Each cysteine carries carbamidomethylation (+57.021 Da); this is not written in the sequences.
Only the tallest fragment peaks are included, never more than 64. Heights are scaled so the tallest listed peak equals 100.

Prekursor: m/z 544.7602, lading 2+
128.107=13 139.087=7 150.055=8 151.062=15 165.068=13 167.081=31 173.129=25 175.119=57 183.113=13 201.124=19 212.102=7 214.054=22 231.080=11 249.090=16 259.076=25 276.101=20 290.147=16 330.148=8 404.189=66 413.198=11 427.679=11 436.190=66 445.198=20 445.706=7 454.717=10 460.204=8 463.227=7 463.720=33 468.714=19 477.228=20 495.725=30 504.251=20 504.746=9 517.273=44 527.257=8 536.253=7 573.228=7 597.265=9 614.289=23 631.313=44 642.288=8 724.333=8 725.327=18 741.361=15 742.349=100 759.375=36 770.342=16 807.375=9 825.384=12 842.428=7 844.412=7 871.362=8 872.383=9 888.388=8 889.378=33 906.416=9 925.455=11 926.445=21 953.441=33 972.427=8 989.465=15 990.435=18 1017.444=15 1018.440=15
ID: VT[Dehydrated]M[Oxidation]QNLNDR
Conf.: probable, 90%
Lower-ranked matches: none found
Formula: C43H73N15O16S; Precursor error: -2.0 ppm; Matched intensity: 43%; Cleavages seen: 7 of 8; Observed mass: 1087.506 Da; Order taken from the database: V1-T2
Marked peaks:
175.119 y1
183.113 b2
231.080 internal-T[Dehydrated]M[Oxidation]
276.101 internal-M[Oxidation]Q
290.147 y2
330.148 b3
404.189 y3
445.198 y7-NH3²⁺
517.273 y4
536.253 p-NH3²⁺
614.289 y5-NH3
631.313 y5
741.361 y6-H2O
742.349 y6-NH3
759.375 y6
889.378 y7-NH3
906.416 y7
925.455 y8-CH4SO
972.427 y8-NH3

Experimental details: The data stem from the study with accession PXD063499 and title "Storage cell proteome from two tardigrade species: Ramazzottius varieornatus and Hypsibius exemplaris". The study's record names Ramazzottius varieornatus and Hypsibius exemplaris. Conditions of this sample: material: storage cells; treatment: starved 48 h. Digestion was done with trypsin. MS instrument: Orbitrap Exploris 480 | fragmentation: HCD.